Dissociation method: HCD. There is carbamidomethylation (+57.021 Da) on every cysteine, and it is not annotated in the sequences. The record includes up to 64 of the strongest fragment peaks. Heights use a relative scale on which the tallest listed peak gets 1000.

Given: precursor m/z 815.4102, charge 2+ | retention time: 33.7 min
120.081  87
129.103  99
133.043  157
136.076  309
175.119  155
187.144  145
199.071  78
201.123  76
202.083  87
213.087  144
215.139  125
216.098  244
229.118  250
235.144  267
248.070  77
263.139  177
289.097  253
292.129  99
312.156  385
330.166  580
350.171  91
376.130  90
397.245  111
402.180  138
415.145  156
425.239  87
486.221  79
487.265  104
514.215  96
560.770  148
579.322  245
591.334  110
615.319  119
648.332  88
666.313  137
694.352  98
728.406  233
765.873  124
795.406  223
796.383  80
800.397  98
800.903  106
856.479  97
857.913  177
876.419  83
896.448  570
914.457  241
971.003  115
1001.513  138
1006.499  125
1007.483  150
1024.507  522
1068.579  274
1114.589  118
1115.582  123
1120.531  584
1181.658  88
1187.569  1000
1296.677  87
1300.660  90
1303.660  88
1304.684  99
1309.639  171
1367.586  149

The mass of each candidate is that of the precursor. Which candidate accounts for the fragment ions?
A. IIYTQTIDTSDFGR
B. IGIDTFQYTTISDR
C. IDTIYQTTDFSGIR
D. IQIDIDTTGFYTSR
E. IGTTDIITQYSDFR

It's C: IDTIYQTTDFSGIR.

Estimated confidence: almost certain
Marked peaks: 120.081 = imm(F) | 136.076 = imm(Y) | 175.119 = y1 | 187.144 = internal TI-CO | 201.123 = a2 | 215.139 = internal TI | 229.118 = b2 | 292.129 = internal YQ | 312.156 = b3-H2O | 330.166 = b3 | 425.239 = b4-H2O | 579.322 = y5 | 694.352 = y6 | 795.406 = y7 | 896.448 = y8 | 1006.499 = y9-H2O | 1007.483 = y9-NH3 | 1024.507 = y9 | 1187.569 = y10 | 1300.660 = y11